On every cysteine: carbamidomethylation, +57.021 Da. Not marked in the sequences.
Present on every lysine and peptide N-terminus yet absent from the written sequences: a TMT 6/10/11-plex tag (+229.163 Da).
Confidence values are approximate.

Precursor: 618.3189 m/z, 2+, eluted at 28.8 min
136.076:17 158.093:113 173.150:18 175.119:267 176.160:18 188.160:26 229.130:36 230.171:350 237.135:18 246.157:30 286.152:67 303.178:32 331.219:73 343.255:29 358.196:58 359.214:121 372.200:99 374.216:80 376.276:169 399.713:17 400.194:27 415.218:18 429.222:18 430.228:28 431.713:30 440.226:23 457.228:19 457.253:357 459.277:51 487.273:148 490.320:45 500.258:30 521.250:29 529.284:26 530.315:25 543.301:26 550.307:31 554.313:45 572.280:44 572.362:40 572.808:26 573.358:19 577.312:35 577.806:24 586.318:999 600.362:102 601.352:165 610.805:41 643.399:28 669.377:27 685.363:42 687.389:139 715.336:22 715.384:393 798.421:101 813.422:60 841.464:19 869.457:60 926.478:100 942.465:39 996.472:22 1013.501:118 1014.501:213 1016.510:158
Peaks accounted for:
175.119  y1 +R
246.157  y2 +A
303.178  y3 +G
374.216  y4 +A
521.250  y5 +M[Oxidation]
359.214  b1 +E
487.273  b2 +Q
600.362  b3 +L
715.384  b4 +D
158.093  y1-NH3
229.130  y2-NH3
286.152  y3-NH3
457.253  y5-CH4SO
572.280  y6-CH4SO
685.363  y7-CH4SO
813.422  y8-CH4SO
798.421  b5-CH4SO
869.457  b6-CH4SO
926.478  b7-CH4SO
331.219  a1
459.277  a2
572.362  a3
687.389  a4
586.318  prec-CH4SO 2+
230.171  whole tag
Call: EQLDM[Oxidation]AGAR
Est. probability: 99%
Chemical formula: C47[13C]4H87N14[15N]O18S
Theoretical neutral mass: 1234.6179 Da
Precursor error: +4.3 ppm
Matched intensity: 68%
Cleavages seen: 8 of 8
Source protein: Dynactin subunit 1 (Dctn1, O08788)
Residues: 487-495
Residues whose order the peaks leave open: none

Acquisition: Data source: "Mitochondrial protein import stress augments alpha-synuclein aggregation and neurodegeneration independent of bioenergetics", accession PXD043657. The sample analysed here came from Mus musculus. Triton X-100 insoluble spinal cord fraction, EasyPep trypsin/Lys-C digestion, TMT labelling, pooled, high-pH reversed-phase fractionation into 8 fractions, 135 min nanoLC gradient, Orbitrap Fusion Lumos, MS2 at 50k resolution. Digestion protease: trypsin. Mass spectrometer used: Orbitrap Fusion Lumos.